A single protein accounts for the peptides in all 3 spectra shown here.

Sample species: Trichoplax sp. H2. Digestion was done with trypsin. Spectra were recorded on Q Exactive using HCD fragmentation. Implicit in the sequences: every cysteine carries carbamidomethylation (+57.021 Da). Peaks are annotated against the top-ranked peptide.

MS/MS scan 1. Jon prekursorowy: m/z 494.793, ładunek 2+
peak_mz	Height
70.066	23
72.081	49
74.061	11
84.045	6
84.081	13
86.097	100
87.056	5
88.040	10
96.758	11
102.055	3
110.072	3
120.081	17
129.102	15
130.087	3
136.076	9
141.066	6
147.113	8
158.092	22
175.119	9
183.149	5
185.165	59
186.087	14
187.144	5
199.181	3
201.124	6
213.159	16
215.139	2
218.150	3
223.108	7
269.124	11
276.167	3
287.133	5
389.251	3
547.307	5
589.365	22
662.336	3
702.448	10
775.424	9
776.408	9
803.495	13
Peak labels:
immonium T 74.061
immonium L/I 86.097
a1+ 87.056
a2+ 158.092
y1+ 175.119
b2+ 186.087
int. TI-CO 187.144
int. IS 201.124
int. TI 215.139
b3-H2O+ 269.124
y2+ 276.167
b3+ 287.133
y3+ 389.251
y5+ 589.365
y6+ 702.448
y7+ 803.495
Top candidate: NATISLLTR (near certain)

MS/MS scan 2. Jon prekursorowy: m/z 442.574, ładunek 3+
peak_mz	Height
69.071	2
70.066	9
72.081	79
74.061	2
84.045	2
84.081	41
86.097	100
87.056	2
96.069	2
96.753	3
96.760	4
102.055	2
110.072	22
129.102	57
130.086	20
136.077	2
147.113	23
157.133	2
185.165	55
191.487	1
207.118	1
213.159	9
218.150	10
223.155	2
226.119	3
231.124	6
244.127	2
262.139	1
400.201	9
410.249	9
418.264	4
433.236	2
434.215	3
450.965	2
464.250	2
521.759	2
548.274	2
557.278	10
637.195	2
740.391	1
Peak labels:
immonium V 72.081
y1++ 74.061
immonium E-H2O 84.045
immonium K-NH3 84.081
immonium L/I 86.097
immonium E 102.055
immonium H 110.072
y1-H2O+ 129.102
y1-NH3+ 130.086
y1+ 147.113
a2+ 185.165
b2+ 213.159
y2+ 218.150
int. DK 244.127
y7++ 400.201
y4+ 418.264
y8++ 464.250
y9++ 521.759
y10-H2O++ 548.274
y10++ 557.278
Top candidate: VIADKHEDSLAK (near certain)

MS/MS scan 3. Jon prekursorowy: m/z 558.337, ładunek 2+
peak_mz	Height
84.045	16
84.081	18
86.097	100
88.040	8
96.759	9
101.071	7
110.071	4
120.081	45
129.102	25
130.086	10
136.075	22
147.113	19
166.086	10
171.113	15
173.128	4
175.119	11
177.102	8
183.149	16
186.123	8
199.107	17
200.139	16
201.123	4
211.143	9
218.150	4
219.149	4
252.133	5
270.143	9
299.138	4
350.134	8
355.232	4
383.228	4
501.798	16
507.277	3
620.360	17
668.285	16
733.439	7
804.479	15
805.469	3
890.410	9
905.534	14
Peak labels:
immonium K-NH3 84.081
immonium L/I 86.097
y1-H2O+ 129.102
y1-NH3+ 130.086
y1+ 147.113
int. PT-CO 171.113
a2+ 183.149
int. PT 199.107
y2-H2O+ 200.139
y2-NH3+ 201.123
b2+ 211.143
y2+ 218.150
int. PTA-H2O 252.133
int. PTA 270.143
a4+ 355.232
b4+ 383.228
y10++ 501.798
y5+ 507.277
y6+ 620.360
y7+ 733.439
y8+ 804.479
y9+ 905.534
Top candidate: IPTAILSTTAK (near certain)

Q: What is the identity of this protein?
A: 26S proteasome non-ATPase regulatory subunit 1 (TRIADDRAFT_64198, B3S5N5, Trichoplax adhaerens).

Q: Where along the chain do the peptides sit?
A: VIADKHEDSLAK (728-739), NATISLLTR (755-763), IPTAILSTTAK (840-850).

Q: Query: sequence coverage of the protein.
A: 32 out of 973 residues (3%).